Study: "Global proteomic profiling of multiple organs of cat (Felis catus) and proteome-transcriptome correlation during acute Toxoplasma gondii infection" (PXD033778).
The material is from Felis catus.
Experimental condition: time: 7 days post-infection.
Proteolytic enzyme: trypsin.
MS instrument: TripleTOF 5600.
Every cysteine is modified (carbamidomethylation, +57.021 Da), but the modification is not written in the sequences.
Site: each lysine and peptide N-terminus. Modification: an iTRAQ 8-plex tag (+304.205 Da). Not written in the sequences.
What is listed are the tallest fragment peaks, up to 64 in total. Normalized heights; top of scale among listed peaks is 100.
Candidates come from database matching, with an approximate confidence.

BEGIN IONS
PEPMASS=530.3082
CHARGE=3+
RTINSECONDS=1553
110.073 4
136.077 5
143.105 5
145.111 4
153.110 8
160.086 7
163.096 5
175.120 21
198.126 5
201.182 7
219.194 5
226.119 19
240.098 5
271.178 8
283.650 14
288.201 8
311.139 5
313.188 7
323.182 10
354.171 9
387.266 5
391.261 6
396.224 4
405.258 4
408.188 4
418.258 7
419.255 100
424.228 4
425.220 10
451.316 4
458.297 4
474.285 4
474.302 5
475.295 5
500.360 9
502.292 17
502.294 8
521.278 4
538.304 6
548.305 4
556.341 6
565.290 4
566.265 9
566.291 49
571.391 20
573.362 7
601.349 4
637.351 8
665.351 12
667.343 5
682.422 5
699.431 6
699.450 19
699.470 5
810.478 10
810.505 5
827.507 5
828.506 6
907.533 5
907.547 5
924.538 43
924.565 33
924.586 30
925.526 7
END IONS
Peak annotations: y1 +R 175.120 | y2 +I 288.201 | y3 +V 387.266 | y4 +L 500.360 | y5 +A 571.391 | y6 +Q 699.450 | y7 +Q 827.507 | y8 +P 924.565 | b1 +N 419.255 | b2 +M[Oxidation] 566.291 | b3 +V 665.351 | y2-NH3 271.178 | y6-NH3 682.422 | y7-NH3 810.478 | y8-NH3 907.533 | b2-CH4SO 502.292 | a1 391.261 | a2 538.304 | internal-PQ 226.119 | internal-QAL 313.188
Ranking:
* NM[Oxidation]VPQQALVIR - confident, 99%
Mods: oxidation on M2
Elemental formula: C62[13C]7H121N20[15N]O19S
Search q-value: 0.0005
Precursor neutral mass: 1587.903 Da